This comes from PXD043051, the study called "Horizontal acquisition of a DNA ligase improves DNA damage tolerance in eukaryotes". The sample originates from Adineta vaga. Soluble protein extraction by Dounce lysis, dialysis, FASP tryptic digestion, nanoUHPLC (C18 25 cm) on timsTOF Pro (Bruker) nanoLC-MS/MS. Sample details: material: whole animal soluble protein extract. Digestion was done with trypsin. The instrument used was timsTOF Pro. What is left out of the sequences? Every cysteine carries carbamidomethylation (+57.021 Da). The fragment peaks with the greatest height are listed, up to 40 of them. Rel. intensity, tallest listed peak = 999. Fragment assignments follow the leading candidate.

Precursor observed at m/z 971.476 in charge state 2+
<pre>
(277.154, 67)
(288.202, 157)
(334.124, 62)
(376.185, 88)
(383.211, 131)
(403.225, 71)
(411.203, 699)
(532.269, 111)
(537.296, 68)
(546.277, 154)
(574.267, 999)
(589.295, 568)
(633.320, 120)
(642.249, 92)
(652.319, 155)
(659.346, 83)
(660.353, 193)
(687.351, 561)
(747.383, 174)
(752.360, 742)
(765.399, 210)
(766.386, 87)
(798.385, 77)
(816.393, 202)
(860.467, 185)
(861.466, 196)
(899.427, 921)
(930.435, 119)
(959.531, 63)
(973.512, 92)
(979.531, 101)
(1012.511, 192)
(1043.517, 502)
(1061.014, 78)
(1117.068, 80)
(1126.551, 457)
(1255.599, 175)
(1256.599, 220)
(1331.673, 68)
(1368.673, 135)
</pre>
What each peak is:
288.202 y2
403.225 y3
532.269 y4
589.295 y5
752.360 y6
899.427 y7
1012.511 y8
1126.551 y9
1255.599 y10
1368.673 y11
411.203 b3
574.267 b4
687.351 b5
816.393 b6
930.435 b7
1043.517 b8
798.385 b6-H2O
383.211 a3
277.154 int(LY)
1256.599 y10 iso1
Suggested sequence: (pyro)-QWLYLENIFYGEDIR
Confidence: toss-up
Runners-up: (pyro)-QWIYLENIFYGEDIR - toss-up